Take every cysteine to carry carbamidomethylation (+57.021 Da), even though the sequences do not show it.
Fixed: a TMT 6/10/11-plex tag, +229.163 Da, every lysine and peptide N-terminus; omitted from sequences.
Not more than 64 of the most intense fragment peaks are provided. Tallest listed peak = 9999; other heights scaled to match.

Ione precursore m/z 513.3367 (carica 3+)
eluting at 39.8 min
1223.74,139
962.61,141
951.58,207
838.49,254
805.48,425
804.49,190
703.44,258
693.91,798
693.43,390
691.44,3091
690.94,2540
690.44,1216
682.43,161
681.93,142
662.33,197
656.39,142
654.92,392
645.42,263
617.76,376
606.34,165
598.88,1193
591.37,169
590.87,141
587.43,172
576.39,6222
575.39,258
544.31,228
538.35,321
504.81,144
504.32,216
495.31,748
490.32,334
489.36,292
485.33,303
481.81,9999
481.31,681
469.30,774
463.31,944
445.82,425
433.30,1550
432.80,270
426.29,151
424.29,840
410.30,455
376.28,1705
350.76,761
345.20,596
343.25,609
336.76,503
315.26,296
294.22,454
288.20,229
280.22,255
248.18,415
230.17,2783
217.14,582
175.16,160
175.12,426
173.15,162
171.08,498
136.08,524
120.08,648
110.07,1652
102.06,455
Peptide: KLFN[Deamidated]LSK, 0.98
Modifications: deamidation on N4; Molecular formula: C64[13C]12H127N12[15N]3O17; Precursor mass error: +2.3 ppm; Bond coverage: 6 of 6; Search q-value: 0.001; Measured neutral mass: 1536.988 Da
Peaks accounted for: 120.08 immonium F | 230.17 intact tag | 294.22 b1^2 | 350.76 b2^2 | 376.28 y1 | 424.29 b3^2 | 463.31 y2 | 481.81 b4^2 | 538.35 b5^2 | 576.39 y3 | 587.43 b1 | 838.49 y5 | 951.58 y6 | 962.61 b4

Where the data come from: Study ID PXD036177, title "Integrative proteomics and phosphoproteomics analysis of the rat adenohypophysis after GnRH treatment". This one is from Rattus norvegicus. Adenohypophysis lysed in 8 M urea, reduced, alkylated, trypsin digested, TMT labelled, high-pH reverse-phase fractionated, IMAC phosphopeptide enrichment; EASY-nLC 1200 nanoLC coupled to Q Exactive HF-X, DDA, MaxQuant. Experimental condition: material: adenohypophysis; multiplexed conditions: negative control and GnRH (gonadorelin) treated. Protease: trypsin. The method of fragmentation was HCD.